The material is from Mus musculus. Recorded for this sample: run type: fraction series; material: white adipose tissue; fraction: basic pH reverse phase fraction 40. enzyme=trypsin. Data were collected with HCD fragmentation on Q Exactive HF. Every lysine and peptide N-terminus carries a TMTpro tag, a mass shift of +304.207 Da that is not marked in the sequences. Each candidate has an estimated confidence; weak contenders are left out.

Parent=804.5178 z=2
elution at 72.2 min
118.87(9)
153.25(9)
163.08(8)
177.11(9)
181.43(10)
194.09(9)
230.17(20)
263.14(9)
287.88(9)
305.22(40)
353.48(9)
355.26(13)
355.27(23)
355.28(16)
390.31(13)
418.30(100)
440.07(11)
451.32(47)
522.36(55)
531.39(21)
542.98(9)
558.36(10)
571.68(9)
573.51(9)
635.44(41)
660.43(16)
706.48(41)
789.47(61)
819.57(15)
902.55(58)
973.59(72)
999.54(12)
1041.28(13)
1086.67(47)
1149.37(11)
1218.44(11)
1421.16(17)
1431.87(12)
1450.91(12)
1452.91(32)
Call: LIEELAIAK
Match confidence: high
Modified residues: only the fixed ones | Calculated mass: 1607.0155 Da | Backbone bonds with an ion: 8 of 8 | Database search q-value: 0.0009 | Protein: RUN and FYVE domain-containing protein 2 (Rufy2, Q8R4C2) | Location: 237-245 | Protein's organism: Mus musculus
Assignments: 305.22 [cleaved tag] | 390.31 [a1+] | 418.30 [b1+] | 451.32 [y1+] | 522.36 [y2+] | 531.39 [b2+] | 635.44 [y3+] | 660.43 [b3+] | 706.48 [y4+] | 789.47 [b4+] | 819.57 [y5+] | 902.55 [b5+] | 973.59 [b6+] | 1086.67 [b7+]